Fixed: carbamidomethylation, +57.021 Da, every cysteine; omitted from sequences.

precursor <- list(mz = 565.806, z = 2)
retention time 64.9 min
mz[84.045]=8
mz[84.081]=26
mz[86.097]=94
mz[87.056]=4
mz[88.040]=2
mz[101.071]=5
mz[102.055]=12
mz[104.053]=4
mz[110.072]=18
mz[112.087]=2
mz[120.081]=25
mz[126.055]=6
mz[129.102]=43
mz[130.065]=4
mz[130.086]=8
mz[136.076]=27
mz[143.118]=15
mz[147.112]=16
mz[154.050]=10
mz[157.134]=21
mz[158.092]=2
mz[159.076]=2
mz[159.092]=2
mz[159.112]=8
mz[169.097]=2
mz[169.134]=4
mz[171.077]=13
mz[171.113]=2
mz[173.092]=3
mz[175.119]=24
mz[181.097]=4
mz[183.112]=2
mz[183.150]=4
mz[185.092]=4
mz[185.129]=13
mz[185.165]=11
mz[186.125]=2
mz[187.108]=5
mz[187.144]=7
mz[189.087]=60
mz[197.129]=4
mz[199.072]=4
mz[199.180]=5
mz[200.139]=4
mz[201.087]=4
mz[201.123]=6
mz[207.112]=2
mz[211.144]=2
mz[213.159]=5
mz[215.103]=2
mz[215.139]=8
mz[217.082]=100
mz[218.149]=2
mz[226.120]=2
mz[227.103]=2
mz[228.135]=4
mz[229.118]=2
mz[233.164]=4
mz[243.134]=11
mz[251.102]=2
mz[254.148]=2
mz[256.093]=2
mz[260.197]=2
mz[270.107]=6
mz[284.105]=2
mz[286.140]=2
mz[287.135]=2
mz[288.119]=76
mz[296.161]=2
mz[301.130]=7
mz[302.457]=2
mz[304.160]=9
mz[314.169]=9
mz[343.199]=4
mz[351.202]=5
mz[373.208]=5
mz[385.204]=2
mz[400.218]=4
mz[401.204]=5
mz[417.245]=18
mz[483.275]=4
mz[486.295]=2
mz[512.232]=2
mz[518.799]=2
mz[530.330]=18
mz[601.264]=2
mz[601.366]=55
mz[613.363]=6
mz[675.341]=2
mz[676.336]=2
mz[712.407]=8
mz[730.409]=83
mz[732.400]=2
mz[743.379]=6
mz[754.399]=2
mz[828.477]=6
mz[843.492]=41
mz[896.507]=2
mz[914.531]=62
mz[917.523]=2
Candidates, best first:
#1 SEALEALIER - very strong, 99%
Elemental formula: C48H83N13O18
Calculated mass: 1129.5979 Da
Matched intensity: 65%
Backbone bonds with an ion: 8 of 9
Protein: Eukaryotic translation initiation factor 3 subunit E (A0A7M7G5Q9)
Location: 415-424
Neutral mass: 1129.597 Da
Matched peaks: 217.08: b2, 86.10: immonium L/I, 730.41: y6, 288.12: b3, 914.53: y8, 189.09: a2, 601.37: y5, 843.49: y7, 175.12: y1, 157.13: int(AL-CO), 417.25: y3, 530.33: y4, 185.13: int(AL), 102.06: immonium E, 243.13: int(LE), 304.16: y2, 314.17: int(EAL), 84.05: immonium E-H2O, 215.14: int(LE-CO), 270.11: b3-H2O, 401.20: b4, 373.21: a4, 201.09: int(EA), 199.07: b2-H2O, 400.22: y3-NH3, 173.09: int(EA-CO), 287.14: y2-NH3, 158.09: y1-NH3, 296.16: int(EAL-H2O), 112.09: immonium R-NH3, 512.23: b5-H2O

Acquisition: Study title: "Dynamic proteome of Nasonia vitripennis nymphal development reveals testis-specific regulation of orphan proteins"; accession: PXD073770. The sample was sourced from Nasonia vitripennis. Cleaved with trypsin. The measurements were made on Q Exactive HF.